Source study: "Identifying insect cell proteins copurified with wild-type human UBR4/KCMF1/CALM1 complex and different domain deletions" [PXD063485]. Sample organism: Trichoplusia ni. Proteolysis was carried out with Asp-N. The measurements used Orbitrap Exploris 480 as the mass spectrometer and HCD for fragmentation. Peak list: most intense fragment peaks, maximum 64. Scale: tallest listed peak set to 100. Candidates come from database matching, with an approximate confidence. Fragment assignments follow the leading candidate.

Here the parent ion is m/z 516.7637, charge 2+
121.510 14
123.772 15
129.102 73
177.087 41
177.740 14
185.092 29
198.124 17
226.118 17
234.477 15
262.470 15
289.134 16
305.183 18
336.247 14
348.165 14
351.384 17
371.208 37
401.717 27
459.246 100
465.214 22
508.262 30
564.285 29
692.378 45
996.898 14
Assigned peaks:
- y8(2+), 459.246
- y6, 692.378
- y2, 177.087
- a2, 185.092
- y5, 564.285
- y7-18(2+), 401.717
- y4, 465.214
- y3, 305.183
- b4-18(2+), 226.118
- internal-C[+57.0215]K, 289.134
Potential peptides:
  DPQKVC[+57.0215]KTG - near certain
Calculated mass: 1031.5070 Da
Mass error: +5.7 ppm
Intensity explained: 54%
Bond coverage: 6 of 8
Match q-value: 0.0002
Protein match: 28S ribosomal protein S17, mitochondrial (LOC113504861, A0A7E5WQV5)
Position in protein: 54-62
Organism: Trichoplusia ni
Precursor neutral mass: 1031.513 Da
Residues the ladder does not order: P2-Q3, T8-G9